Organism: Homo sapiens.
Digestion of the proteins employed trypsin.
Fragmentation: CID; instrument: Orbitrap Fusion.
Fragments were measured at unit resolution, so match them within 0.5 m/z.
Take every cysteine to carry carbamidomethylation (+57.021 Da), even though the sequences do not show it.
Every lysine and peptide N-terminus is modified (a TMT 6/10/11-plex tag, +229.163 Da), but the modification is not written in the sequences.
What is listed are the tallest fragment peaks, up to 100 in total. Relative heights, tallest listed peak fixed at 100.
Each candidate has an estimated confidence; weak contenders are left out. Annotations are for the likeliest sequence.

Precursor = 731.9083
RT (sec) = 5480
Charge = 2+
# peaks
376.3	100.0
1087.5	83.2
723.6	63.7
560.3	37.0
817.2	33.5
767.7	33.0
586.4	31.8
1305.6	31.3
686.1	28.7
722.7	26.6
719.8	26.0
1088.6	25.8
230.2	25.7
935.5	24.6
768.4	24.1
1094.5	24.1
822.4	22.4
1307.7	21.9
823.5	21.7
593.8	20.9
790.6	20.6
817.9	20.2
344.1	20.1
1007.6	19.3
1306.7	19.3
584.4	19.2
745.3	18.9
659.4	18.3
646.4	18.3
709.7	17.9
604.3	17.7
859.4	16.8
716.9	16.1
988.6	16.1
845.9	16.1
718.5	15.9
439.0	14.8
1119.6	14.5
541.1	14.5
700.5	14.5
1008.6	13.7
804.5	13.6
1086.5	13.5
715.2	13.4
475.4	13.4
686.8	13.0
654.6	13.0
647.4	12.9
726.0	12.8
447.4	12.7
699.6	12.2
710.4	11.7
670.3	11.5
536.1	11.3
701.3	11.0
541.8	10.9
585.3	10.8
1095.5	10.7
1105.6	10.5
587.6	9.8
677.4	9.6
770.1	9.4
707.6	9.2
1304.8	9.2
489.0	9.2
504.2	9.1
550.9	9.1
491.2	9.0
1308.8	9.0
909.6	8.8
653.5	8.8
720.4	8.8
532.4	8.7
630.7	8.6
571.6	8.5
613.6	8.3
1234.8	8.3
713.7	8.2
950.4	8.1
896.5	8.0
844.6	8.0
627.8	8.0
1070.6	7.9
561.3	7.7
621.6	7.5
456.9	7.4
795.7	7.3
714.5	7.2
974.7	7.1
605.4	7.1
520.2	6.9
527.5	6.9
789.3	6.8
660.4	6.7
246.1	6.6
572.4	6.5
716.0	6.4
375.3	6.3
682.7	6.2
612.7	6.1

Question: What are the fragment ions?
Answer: 376.3 y1+ +K, 491.2 y2+ +D, 604.3 y3+ +L, 718.5 y4+ +N, 817.2 y5+ +V, 988.6 y7+ +GN, 1119.6 y8+ +M, 560.3 y8++, 344.1 b1+ +N, 475.4 b2+ +M, 532.4 b3+ +G, 646.4 b4+ +N, 745.3 b5+ +V, 859.4 b6+ +N, 1087.5 b8+ +LD, 586.4 y3-H2O+, 1070.6 b8-NH3+, 504.2 a3+, 587.6 y3-H2O+ isotope, 605.4 y3+ isotope, 1088.6 b8+ isotope

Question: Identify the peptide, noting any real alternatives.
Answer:
#1 NMGNVNLDK: almost certain

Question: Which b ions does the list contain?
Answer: b1, b2, b3, b4, b5, b6 and b8.